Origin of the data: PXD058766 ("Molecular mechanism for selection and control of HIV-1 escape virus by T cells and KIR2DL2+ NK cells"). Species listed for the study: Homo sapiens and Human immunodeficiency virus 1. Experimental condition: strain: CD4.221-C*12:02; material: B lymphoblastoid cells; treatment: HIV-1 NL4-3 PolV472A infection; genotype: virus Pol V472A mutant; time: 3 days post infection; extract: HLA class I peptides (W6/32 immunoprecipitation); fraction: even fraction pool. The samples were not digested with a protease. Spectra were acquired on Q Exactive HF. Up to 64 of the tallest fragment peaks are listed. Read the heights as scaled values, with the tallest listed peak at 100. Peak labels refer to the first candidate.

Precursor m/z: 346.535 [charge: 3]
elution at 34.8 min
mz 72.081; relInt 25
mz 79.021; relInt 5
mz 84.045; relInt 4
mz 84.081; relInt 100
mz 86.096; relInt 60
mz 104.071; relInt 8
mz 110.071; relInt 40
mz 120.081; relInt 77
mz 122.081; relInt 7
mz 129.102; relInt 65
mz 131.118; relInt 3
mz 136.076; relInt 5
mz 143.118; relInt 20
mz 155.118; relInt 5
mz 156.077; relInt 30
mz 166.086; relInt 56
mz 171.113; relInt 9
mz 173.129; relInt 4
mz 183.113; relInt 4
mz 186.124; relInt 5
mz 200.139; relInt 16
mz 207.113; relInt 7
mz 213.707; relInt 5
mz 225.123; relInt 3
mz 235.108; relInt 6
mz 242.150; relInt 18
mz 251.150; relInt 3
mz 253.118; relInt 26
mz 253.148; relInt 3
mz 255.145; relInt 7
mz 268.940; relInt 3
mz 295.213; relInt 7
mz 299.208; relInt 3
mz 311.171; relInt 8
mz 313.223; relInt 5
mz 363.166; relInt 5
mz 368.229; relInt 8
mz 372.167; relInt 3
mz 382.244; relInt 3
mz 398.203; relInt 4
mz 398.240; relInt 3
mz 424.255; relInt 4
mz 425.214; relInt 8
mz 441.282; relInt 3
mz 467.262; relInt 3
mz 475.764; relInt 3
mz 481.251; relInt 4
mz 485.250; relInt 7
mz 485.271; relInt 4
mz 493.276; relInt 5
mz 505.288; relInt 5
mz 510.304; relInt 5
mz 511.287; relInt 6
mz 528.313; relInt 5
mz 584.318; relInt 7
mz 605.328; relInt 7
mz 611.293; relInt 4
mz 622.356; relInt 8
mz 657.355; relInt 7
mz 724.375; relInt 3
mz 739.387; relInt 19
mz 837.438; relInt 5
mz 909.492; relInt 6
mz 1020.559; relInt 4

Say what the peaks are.
156.077 -> y1; 255.145 -> y2; 368.229 -> y3; 505.288 -> y4; 253.148 -> y4++; 739.387 -> y6; 909.492 -> y8; 200.139 -> b2; 299.208 -> b3; 183.113 -> b2-NH3; 372.167 -> int. SFH; 485.250 -> int. SFHL; 72.081 -> imm. V; 84.081 -> imm. K-NH3; 86.096 -> imm. L/I; 110.071 -> imm. H; 120.081 -> imm. F

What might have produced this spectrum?
KAVSFHLVH
Posterior probability: 99%
Competing matches: -